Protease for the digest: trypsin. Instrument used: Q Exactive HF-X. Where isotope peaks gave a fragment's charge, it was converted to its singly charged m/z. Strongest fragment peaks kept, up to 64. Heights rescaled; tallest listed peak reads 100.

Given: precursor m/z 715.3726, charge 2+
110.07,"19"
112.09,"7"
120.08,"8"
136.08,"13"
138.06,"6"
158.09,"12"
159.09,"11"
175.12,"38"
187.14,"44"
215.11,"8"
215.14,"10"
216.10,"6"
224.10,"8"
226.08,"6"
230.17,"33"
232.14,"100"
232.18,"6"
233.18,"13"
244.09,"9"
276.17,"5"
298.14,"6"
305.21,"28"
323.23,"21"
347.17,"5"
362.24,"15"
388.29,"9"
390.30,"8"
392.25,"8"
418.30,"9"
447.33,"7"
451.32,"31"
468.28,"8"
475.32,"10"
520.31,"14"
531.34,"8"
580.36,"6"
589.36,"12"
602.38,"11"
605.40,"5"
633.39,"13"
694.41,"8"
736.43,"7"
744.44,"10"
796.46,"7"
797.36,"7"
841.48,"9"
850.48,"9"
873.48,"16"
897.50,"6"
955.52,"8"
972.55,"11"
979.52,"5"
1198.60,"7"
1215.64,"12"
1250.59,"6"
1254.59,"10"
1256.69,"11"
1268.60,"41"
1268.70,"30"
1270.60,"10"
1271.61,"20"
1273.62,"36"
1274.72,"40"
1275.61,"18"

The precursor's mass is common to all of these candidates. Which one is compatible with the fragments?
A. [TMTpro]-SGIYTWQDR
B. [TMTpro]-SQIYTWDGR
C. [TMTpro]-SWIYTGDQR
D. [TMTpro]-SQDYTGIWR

The answer is [TMTpro]-SQIYTWDGR, option B.

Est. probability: 99%
What each peak is: y2 = 232.14; y1 = 175.12; intact tag = 305.21; b2 = 520.31; Y immonium = 136.08; b3 = 633.39; y1-NH3 = 158.09; W immonium = 159.09; y2-NH3 = 215.11; b1 = 392.25; b7 = 1198.60; b4 = 796.46; y6 = 797.36; R-NH3 immonium = 112.09; b5 = 897.50; a3 = 605.40; y3 = 347.17